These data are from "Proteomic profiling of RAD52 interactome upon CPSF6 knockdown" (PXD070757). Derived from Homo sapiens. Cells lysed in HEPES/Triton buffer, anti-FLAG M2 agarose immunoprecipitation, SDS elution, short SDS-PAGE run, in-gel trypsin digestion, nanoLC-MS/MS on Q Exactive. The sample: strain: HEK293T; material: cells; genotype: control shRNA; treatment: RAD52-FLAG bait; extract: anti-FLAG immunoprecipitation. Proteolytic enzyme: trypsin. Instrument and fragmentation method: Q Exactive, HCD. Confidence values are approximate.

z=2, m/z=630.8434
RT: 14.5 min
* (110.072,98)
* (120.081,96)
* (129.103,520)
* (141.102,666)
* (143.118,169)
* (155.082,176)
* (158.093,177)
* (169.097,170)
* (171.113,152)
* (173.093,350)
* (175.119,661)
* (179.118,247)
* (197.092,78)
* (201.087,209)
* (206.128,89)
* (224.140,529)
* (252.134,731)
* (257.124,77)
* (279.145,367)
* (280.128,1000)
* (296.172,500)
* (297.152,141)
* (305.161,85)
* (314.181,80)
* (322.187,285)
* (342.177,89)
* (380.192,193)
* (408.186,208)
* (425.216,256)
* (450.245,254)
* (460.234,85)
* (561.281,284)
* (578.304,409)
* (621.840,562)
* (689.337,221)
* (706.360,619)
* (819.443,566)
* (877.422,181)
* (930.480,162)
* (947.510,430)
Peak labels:
imm F 120.081
a(1) 158.093
y(1) 175.119
QQ internal 257.124
b(2)-H2O 296.172
b(2)-NH3 297.152
y(2)-NH3 305.161
b(2) 314.181
y(2) 322.187
b(3)-NH3 425.216
y(3) 450.245
y(4)-NH3 561.281
y(4) 578.304
prec-H2O^2+ 621.840
y(5)-NH3 689.337
y(5) 706.360
y(6) 819.443
y(7)-NH3 930.480
y(7) 947.510
Match: [+57.0215]-QKQLQQQFR
Chance of being right: 70%
Alternatives: other [30%]
Measured neutral mass: 1259.672 Da